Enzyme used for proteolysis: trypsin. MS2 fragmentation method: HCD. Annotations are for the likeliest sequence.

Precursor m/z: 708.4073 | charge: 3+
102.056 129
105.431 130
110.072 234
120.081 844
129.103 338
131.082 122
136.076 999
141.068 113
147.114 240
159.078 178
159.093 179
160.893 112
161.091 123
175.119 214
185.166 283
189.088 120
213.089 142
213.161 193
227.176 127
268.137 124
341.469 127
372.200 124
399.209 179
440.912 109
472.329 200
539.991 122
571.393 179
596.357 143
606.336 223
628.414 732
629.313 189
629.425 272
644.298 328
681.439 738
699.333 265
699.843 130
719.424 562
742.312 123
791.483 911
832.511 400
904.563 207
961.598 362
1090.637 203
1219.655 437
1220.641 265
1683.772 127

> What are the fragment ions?
Imm-E	102.056
Imm-Y	136.076
y1	175.119
internal-LL	227.176
b2	268.137
y4	472.329
y5	571.393
b6	606.336
y6	628.414
b7	719.424
y7	791.483
b8	832.511
y8	904.563
y9	961.598
y10	1090.637
b12	1219.655

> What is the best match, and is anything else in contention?
[Gln->pyro-Glu]-QRPAGLLISNEGLYGVALLR
Conf.: 99%
Other contenders: none

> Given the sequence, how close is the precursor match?
A theoretical m/z of 708.4039 puts the error at +4.8 ppm.

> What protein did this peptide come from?
Iron-sulfur cluster assembly factor IBA57, mitochondrial (IBA57, P47158), residues 431 to 450.

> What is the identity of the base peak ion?
It is Imm-Y at m/z 136.076: the immonium ion of tyrosine.

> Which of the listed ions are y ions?
y1, y4, y5, y6, y7, y8, y9 and y10.